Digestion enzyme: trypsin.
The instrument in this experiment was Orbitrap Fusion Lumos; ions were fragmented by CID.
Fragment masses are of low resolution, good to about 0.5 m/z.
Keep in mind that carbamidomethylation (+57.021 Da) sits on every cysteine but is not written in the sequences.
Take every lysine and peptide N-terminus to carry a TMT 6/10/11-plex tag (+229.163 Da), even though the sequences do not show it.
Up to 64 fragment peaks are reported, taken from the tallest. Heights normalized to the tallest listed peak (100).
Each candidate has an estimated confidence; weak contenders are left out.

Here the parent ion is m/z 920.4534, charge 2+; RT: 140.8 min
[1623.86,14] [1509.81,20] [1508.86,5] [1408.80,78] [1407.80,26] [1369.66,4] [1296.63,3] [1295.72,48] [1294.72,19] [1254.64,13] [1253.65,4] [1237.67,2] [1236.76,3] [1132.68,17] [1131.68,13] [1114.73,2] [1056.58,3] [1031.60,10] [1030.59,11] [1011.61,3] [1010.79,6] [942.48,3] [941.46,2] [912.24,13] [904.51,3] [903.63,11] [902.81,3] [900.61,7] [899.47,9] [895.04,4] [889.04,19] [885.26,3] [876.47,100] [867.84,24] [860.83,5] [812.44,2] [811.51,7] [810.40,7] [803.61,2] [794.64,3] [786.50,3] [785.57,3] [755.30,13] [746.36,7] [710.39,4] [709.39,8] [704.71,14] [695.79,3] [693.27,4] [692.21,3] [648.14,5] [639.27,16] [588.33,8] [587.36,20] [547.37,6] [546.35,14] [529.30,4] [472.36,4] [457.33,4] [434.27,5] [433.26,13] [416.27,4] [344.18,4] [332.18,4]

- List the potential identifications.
  ELDPTNMTYITNQA
Match confidence: very strong

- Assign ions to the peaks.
  332.18 → y3
416.27 → y4-NH3
433.26 → y4
434.27 → y4 isotope
472.36 → b2
529.30 → y5-NH3
546.35 → y5
547.37 → y5 isotope
587.36 → b3
588.33 → b3 isotope
709.39 → y6
710.39 → y6 isotope
785.57 → b5
810.40 → y7
899.47 → b6
941.46 → y8
1030.59 → b7
1114.73 → b8-NH3
1131.68 → b8
1253.65 → y11
1294.72 → b9
1407.80 → b10
1508.86 → b11